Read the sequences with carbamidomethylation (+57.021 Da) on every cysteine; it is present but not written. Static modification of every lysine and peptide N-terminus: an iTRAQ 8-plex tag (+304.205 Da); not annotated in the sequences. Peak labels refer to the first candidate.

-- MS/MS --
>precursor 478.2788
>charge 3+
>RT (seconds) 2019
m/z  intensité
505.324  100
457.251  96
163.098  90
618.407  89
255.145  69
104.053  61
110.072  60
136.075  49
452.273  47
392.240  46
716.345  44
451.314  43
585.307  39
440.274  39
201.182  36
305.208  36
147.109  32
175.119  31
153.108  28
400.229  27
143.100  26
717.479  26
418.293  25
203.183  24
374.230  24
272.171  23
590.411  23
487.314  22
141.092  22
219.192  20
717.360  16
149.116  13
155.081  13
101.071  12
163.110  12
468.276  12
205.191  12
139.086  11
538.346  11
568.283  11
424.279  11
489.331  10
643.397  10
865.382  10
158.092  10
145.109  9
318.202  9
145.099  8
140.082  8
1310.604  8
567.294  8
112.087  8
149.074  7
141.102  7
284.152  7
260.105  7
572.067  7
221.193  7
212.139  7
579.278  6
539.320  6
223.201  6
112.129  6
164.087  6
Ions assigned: y1 +R at 175.119 | y2 +P at 272.171 | y4 +GA at 400.229 | y5 +G at 457.251 | y6 +Q at 585.307 | y7 +M at 716.345 | b1 +S at 392.240 | b2 +L at 505.324 | b3 +L at 618.407 | b4 +V at 717.479 | y1-NH3 at 158.092 | y2-NH3 at 255.145 | y6-NH3 at 568.283 | b2-H2O at 487.314 | a3 at 590.411 | internal MQ at 260.105 | imm(Q) at 101.071 | imm(M) at 104.053 | imm(R-NH3) at 112.087
Top candidate: SLLVMQGGAPR, probability 0.99
Elemental formula: C55[13C]7H109N18[15N]O17S; Calculated mass: 1431.8175 Da; Error: -2.0 ppm; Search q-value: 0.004; From protein: EF-hand domain-containing protein (PCOR1329_LOCUS76909, A0ABN9XMU2); Measured neutral mass: 1431.815 Da; Stretches of unproven order: G8-A9

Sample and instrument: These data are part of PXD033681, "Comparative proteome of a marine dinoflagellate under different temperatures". The sample was obtained from Prorocentrum donghaiense. Sample details: material: cells; medium: K medium in filtered seawater (30 psu); itraq mix: 19, 22, 25 and 28 °C, two biological replicates each. Digestion enzyme: trypsin. The measurements used Q Exactive as the mass spectrometer and HCD for fragmentation.